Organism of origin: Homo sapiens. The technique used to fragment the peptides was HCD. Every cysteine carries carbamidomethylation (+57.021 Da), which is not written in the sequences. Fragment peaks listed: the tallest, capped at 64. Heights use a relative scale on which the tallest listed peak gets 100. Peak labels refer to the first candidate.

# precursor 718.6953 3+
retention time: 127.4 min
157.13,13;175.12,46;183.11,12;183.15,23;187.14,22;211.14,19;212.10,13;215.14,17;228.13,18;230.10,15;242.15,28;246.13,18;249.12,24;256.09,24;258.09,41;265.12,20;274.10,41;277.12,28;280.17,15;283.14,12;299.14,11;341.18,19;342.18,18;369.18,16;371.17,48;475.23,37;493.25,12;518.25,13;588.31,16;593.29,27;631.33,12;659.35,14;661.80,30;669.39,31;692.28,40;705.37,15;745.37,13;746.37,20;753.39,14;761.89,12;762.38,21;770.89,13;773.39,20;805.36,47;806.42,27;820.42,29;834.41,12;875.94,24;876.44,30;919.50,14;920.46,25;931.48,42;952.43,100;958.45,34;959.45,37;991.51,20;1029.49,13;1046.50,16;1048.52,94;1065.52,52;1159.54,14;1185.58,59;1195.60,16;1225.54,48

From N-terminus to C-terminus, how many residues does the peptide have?
Number of residues: 21.

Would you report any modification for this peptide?
Negative.

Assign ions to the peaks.
175.12 -> y1, 228.13 -> internal-LGG, 242.15 -> internal-ALG, 256.09 -> b3-H2O, 274.10 -> b3, 342.18 -> internal-VQN, 369.18 -> b4-H2O, 475.23 -> y5, 493.25 -> internal-QNIH, 588.31 -> y6, 593.29 -> y12²⁺, 659.35 -> y7, 761.89 -> y15-H2O²⁺, 762.38 -> y15-NH3²⁺, 770.89 -> y15²⁺, 773.39 -> y8, 820.42 -> y16²⁺, 875.94 -> y17-NH3²⁺, 876.44 -> y17-NH3²⁺ 13C, 920.46 -> y9, 991.51 -> y10, 1048.52 -> y11, 1185.58 -> y12

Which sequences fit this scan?
GDTLQVQNIHGAFNALGGADR
ID confidence: 0.99

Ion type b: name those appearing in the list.
b3.

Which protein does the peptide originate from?
Endoplasmic reticulum-Golgi intermediate compartment protein 1 (ERGIC1, Q969X5), residues 156 to 176.

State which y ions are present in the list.
y1, y5, y6, y7, y8, y9, y10, y11, y12, y15 and y16.

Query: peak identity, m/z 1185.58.
The ion at m/z 1185.58 is y12, corresponding to the last 12 residues (HGAFNALGGADR), charge 1+.